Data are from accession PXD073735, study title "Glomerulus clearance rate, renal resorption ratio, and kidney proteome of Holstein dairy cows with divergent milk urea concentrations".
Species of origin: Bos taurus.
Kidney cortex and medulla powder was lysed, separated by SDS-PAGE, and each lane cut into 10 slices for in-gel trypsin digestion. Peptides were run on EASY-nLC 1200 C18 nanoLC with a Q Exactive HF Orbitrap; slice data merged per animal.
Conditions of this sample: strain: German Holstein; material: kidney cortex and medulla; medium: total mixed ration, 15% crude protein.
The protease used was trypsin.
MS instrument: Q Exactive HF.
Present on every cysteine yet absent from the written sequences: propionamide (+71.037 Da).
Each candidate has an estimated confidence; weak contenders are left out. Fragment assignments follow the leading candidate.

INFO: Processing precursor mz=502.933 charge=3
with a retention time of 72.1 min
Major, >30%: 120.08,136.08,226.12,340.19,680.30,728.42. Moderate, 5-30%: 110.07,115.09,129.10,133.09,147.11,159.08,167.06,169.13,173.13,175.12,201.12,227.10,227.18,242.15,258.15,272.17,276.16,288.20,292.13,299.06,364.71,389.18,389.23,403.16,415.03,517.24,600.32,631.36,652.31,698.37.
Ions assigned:
147.11: y1 +K
276.16: y2 +E
389.23: y3 +L
631.36: y5 +EI
728.42: y6 +P
364.71: y6^2
292.13: b3 +AGY
389.18: b4 +P
517.24: b5 +Q
680.30: b6 +Y
129.10: y1-H2O
258.15: y2-H2O
652.31: a6
226.12: internal PQ
227.10: internal PE
227.18: internal IL
340.19: internal PEI
136.08: immonium Y
Putative peptide: AGYPQYVPEILEK - 99%
Calculated monoisotopic mass: 1505.7766 Da
Bonds covered: 9 of 12
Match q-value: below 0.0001
Taxon: Bos taurus
Stretches of unproven order: A1-Y3, E9-I10